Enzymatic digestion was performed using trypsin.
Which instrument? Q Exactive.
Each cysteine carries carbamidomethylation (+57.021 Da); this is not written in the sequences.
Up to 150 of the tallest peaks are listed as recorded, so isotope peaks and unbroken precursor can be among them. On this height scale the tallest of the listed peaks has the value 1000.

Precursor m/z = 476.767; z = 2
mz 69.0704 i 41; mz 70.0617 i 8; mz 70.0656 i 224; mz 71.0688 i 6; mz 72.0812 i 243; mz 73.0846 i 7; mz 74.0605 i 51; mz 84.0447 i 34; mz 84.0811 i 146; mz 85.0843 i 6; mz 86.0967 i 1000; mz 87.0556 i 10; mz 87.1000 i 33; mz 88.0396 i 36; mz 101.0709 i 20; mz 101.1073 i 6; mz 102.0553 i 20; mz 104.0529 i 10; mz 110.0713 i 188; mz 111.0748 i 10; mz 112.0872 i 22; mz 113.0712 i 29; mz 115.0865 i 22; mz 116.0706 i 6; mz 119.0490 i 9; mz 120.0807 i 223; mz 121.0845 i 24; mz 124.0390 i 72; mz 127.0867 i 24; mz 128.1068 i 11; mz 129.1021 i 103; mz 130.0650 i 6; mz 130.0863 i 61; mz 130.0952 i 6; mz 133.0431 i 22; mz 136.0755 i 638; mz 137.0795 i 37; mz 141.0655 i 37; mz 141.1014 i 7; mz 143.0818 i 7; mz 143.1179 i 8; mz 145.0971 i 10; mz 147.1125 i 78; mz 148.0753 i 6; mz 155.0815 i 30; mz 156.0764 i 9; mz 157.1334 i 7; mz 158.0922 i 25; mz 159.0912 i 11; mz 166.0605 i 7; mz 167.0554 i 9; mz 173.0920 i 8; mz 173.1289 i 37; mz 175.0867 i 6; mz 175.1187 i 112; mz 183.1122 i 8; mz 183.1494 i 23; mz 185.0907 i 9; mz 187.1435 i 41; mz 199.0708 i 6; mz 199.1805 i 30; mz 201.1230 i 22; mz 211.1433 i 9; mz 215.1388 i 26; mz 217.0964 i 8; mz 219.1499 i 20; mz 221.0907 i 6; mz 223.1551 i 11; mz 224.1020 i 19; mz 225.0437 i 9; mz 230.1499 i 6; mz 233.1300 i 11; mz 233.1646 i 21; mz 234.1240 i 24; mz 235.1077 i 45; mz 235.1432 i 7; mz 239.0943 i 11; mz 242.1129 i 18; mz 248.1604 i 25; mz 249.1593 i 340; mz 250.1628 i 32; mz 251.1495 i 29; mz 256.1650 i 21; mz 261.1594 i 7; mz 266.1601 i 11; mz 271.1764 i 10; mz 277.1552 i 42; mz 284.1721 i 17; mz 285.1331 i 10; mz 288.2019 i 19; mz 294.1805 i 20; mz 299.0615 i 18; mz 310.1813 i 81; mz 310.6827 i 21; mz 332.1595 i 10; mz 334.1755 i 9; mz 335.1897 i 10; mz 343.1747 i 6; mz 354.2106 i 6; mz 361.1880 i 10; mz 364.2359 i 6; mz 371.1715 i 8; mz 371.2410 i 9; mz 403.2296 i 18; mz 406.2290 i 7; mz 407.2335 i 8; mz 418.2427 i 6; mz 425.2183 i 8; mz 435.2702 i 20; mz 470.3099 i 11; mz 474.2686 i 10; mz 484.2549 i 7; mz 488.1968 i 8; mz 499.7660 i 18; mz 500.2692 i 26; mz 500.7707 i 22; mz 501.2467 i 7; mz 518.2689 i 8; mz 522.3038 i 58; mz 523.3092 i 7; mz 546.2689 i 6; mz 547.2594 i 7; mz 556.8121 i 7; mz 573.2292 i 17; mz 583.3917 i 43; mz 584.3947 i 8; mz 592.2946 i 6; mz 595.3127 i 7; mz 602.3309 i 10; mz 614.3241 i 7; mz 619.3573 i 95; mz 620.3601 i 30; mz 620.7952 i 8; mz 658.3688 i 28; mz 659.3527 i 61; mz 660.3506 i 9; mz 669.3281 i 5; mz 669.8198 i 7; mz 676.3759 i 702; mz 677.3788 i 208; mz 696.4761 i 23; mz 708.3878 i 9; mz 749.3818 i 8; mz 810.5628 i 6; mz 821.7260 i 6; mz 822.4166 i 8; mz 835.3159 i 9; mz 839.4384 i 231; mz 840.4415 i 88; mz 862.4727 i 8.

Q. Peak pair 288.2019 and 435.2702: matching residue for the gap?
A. The distance between the peaks is 147.0683, which fits the residue mass of phenylalanine (F), 147.0684.

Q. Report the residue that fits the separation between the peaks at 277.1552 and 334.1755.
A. The gap equals 57.0203 and corresponds to glycine (G), which has a residue mass of 57.0215.

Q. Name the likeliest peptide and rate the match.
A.
- IYGPSFLR, 99%

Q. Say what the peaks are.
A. [(175.12, "y1+"), (288.20, "y2+"), (435.27, "y3+"), (522.30, "y4+"), (619.36, "y5+"), (310.18, "y5++"), (676.38, "y6+"), (839.44, "y7+"), (277.16, "b2+"), (334.18, "b3+"), (158.09, "y1-NH3+"), (271.18, "y2-NH3+"), (418.24, "y3-NH3+"), (602.33, "y5-NH3+"), (658.37, "y6-H2O+"), (659.35, "y6-NH3+"), (822.42, "y7-NH3+"), (249.16, "a2+"), (127.09, "int GP-CO"), (155.08, "int GP"), (185.09, "int PS"), (217.10, "int SF-H2O"), (221.09, "int YG"), (224.10, "int GPS-H2O"), (233.16, "int FL-CO"), (235.11, "int SF"), (242.11, "int GPS"), (261.16, "int FL"), (332.16, "int PSF"), (70.07, "immonium P"), (86.10, "immonium L/I"), (112.09, "immonium R-NH3"), (120.08, "immonium F"), (136.08, "immonium Y"), (71.07, "immonium P isotope"), (87.10, "immonium L/I isotope"), (121.08, "immonium F isotope"), (137.08, "immonium Y isotope"), (250.16, "a2+ isotope"), (310.68, "y5++ isotope"), (523.31, "y4+ isotope"), (620.36, "y5+ isotope"), (660.35, "y6-NH3+ isotope"), (677.38, "y6+ isotope"), (840.44, "y7+ isotope")]